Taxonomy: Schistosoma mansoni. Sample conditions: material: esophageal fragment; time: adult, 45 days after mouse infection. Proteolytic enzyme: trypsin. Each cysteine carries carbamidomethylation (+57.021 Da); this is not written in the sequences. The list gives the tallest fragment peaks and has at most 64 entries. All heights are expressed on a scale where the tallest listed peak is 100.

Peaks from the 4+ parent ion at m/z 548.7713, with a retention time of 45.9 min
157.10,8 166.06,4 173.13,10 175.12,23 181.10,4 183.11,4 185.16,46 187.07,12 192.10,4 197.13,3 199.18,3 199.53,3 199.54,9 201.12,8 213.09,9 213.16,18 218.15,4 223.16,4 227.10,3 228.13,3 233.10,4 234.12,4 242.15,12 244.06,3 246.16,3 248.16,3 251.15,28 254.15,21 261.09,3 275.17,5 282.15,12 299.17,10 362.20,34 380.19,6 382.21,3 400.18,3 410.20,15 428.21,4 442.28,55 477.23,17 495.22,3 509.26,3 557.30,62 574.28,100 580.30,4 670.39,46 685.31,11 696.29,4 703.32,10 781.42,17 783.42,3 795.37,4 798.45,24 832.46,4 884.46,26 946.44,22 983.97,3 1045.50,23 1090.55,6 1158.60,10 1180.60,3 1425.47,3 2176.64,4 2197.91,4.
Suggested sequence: LHEDLSHNVLVTMEPDSGAK, probability 99%
Modifications: none; Mass error: -0.8 ppm; Matched intensity: 34%; Cleavages seen: 12 of 19; From protein: Voltage-dependent anion-selective channel,putative (G4M1U8); Residues: 88-107; Organism: Schistosoma mansoni; Measured neutral mass: 2191.056 Da; Residues the ladder does not order: L1-H2, L5-N8, V11-M13, A19-K20
Ion assignments: y2-NH3 (201.12); y2 (218.15); a2 (223.16); b2 (251.15); y3 (275.17); y4 (362.20); b3 (380.19); y5 (477.23); b4 (495.22); y6 (574.28); y7-H2O (685.31); y7 (703.32); b8 (946.44); b9 (1045.50); b10 (1158.60)